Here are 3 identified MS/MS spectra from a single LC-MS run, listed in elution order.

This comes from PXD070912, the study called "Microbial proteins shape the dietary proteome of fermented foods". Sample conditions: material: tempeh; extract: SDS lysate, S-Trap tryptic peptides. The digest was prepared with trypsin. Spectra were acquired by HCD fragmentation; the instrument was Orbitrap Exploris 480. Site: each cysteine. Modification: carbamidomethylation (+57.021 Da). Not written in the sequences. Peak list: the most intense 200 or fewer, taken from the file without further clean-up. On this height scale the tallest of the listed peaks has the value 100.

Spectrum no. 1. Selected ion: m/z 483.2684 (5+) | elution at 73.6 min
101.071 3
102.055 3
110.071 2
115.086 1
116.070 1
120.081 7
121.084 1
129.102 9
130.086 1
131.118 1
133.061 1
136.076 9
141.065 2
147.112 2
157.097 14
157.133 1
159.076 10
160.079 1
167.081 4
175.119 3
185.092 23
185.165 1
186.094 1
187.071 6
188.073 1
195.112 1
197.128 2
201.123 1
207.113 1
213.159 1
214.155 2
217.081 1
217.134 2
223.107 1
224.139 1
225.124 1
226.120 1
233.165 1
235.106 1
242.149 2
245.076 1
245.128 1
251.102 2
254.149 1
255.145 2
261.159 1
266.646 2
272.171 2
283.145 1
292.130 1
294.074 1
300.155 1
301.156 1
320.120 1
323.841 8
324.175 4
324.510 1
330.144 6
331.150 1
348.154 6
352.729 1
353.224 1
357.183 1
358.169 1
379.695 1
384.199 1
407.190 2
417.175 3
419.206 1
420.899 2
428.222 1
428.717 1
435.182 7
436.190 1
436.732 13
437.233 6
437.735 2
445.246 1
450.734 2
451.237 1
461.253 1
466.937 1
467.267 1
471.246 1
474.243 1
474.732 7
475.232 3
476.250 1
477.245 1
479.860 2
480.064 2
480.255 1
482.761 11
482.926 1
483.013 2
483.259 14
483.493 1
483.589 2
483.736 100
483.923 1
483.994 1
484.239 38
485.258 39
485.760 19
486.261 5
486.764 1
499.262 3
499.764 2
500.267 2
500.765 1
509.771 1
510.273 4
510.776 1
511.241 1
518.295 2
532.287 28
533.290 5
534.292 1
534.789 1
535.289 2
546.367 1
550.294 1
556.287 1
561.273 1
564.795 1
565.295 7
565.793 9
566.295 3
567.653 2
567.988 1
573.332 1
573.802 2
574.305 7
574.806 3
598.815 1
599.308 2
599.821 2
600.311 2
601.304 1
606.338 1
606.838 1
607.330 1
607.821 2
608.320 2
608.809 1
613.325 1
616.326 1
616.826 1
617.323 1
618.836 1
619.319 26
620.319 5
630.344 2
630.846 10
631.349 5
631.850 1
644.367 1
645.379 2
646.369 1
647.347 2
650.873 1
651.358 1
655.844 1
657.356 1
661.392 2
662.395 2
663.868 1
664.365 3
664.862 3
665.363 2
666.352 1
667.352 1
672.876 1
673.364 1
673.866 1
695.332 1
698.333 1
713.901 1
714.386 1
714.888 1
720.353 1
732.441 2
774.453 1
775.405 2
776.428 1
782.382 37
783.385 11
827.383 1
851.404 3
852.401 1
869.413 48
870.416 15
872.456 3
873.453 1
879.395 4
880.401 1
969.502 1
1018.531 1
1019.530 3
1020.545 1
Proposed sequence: QIKNNNPFKFLVPPQESQKR (confidence 0.99)
Theoretical neutral mass: 2411.3074 Da
Precursor mass error: -0.7 ppm
Cleavages seen: 10 of 19
Residues the ladder does not order: Q1-I2, K3-N6, P7-K9, E16-K19
Peaks accounted for: 101.071 -> a1 | 102.055 -> immonium E | 120.081 -> immonium F | 121.084 -> immonium F M+1 | 175.119 -> y1 | 214.155 -> a2 | 224.139 -> b2-H2O | 225.124 -> b2-NH3 | 242.149 -> b2 | 323.841 -> y8^3+ | 324.175 -> y8^3+ M+1 | 324.510 -> y8^3+ M+2 | 379.695 -> y6-NH3^2+ | 428.222 -> y7-NH3^2+ | 436.732 -> y7^2+ | 437.233 -> y7^2+ M+1 | 437.735 -> y7^2+ M+2 | 476.250 -> y8-H2O^2+ | 479.860 -> prec-NH3^5+ | 480.064 -> prec-NH3^5+ M+1 | 485.258 -> y8^2+ | 485.760 -> y8^2+ M+1 | 486.261 -> y8^2+ M+2 | 486.764 -> y8^2+ M+3 | 534.789 -> y9^2+ | 535.289 -> y9^2+ M+1 | 567.653 -> y14^3+ | 567.988 -> y14^3+ M+1 | 607.330 -> b10-H2O^2+ | 607.821 -> b10-NH3^2+ | 608.320 -> b10-NH3^2+ M+1 | 616.326 -> b10^2+ | 616.826 -> b10^2+ M+1 | 617.323 -> b10^2+ M+2 | 647.347 -> y5 | 663.868 -> b11-H2O^2+ | 664.365 -> b11-NH3^2+ | 664.862 -> y11^2+ | 665.363 -> y11^2+ M+1 | 672.876 -> b11^2+ | 713.901 -> b12-NH3^2+ | 732.441 -> PFKFLV internal | 775.405 -> y6 | 872.456 -> y7 | 873.453 -> y7 M+1 | 969.502 -> y8

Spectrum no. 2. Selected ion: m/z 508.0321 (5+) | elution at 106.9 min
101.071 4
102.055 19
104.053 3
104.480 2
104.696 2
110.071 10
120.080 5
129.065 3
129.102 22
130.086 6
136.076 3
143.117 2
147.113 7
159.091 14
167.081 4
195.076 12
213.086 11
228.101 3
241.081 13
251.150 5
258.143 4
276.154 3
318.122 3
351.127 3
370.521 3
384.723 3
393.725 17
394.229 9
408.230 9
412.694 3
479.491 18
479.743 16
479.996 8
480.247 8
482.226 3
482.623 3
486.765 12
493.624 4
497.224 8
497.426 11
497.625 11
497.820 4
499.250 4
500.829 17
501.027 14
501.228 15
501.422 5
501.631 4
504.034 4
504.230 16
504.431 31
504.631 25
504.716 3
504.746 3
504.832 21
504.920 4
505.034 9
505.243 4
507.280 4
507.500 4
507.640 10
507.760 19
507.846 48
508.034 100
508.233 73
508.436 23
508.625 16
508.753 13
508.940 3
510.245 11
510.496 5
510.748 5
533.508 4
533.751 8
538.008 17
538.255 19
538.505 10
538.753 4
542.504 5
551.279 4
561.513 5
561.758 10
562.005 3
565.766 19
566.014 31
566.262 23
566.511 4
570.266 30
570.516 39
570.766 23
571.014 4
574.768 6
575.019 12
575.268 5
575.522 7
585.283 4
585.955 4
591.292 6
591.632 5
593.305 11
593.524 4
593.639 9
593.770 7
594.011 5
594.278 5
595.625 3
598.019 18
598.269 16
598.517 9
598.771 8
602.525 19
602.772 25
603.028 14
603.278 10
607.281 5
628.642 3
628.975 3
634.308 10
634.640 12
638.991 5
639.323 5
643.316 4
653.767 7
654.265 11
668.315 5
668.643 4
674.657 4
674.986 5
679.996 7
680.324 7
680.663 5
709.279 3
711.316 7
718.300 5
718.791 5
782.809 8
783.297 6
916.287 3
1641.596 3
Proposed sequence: [-17.0265]-QEEEHEQREEQEWPRKEEK (confidence 0.99)
Theoretical neutral mass: 2535.1262 Da
Precursor mass error: -0.8 ppm
Cleavages seen: 11 of 18
Residues the ladder does not order: Q1-E2, Q7-E10, P14-K16
Peaks accounted for: 101.071 -> immonium Q | 102.055 -> immonium E | 110.071 -> immonium H | 129.102 -> y1-H2O | 130.086 -> y1-NH3 | 147.113 -> y1 | 159.091 -> immonium W | 213.086 -> a2 | 241.081 -> b2 | 258.143 -> y2-H2O | 276.154 -> y2 | 384.723 -> y6-H2O^2+ | 393.725 -> y6^2+ | 394.229 -> y6^2+ M+1 | 486.765 -> y7^2+ | 504.431 -> prec-H2O^5+ | 504.631 -> prec-NH3^5+ | 504.832 -> prec-NH3^5+ M+1 | 505.034 -> prec-NH3^5+ M+2 | 508.034 -> prec^5+ | 508.233 -> prec^5+ M+1 | 508.436 -> prec^5+ M+2 | 551.279 -> y8^2+ | 591.292 -> y13^3+ | 591.632 -> y13^3+ M+1 | 634.308 -> y14^3+ | 634.640 -> y14^3+ M+1 | 654.265 -> b10^2+ | 679.996 -> y15^3+ | 709.279 -> b11-H2O^2+ | 711.316 -> b16^3+ | 782.809 -> b12^2+

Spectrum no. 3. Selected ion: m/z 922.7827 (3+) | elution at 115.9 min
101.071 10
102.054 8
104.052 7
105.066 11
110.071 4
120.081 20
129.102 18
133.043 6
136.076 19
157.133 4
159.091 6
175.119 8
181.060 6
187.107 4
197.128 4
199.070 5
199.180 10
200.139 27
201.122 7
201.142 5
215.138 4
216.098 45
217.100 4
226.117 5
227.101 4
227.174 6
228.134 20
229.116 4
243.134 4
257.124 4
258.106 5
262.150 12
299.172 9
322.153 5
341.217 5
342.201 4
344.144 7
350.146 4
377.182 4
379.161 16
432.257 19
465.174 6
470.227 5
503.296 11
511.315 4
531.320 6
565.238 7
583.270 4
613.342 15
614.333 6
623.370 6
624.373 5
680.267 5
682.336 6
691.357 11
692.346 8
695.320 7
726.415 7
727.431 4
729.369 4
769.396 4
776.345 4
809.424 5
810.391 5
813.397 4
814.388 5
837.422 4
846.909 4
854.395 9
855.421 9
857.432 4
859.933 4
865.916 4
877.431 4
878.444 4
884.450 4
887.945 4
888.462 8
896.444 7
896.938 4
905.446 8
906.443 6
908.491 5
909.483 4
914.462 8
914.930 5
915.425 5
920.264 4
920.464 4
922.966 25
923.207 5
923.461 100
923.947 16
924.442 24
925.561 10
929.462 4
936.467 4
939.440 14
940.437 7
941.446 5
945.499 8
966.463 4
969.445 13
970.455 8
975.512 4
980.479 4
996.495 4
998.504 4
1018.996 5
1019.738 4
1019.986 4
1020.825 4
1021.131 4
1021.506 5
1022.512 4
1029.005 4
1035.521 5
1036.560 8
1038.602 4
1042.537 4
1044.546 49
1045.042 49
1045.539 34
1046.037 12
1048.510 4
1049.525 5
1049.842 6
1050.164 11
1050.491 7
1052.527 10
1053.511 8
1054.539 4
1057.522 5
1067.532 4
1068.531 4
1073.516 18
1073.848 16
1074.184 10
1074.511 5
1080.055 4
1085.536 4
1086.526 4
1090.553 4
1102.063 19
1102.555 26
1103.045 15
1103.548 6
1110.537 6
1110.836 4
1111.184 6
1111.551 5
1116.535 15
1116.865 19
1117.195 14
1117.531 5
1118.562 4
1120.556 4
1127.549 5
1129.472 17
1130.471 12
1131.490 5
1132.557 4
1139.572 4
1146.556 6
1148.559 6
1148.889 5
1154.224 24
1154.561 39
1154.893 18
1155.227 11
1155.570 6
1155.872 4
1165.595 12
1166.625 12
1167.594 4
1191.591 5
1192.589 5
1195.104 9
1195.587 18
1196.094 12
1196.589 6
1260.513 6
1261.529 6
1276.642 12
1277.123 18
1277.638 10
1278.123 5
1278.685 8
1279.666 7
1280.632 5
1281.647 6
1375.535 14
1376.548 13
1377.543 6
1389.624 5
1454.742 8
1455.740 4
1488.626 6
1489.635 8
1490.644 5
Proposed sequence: ILPEGIGEVQEIIDMCDYCVGLSR (confidence 0.90)
Theoretical neutral mass: 2765.3074 Da
Precursor mass error: +6.8 ppm
Cleavages seen: 16 of 23
Residues the ladder does not order: P3-I6, G7-E8, D17-Y18, G21-L22
Peaks accounted for: 101.071 -> immonium Q | 102.054 -> immonium E | 104.052 -> immonium M | 133.043 -> immonium C(cam) | 136.076 -> immonium Y | 175.119 -> y1 | 199.180 -> a2 | 227.174 -> b2 | 228.134 -> GIG internal | 262.150 -> y2 | 342.201 -> IID internal | 432.257 -> y4 | 531.320 -> y5 | 565.238 -> y9^2+ | 583.270 -> PEGIGE internal | 623.370 -> b6 | 691.357 -> y6 | 809.424 -> b8 | 908.491 -> b9 | 969.445 -> y8 | 970.455 -> y8 M+1 | 1036.560 -> b10 | 1129.472 -> y9 | 1130.471 -> y9 M+1 | 1148.559 -> b11-NH3 | 1165.595 -> b11 | 1260.513 -> y10 | 1278.685 -> b12 | 1375.535 -> y11 | 1376.548 -> y11 M+1 | 1377.543 -> y11 M+2 | 1488.626 -> y12 | 1489.635 -> y12 M+1 | 1490.644 -> y12 M+2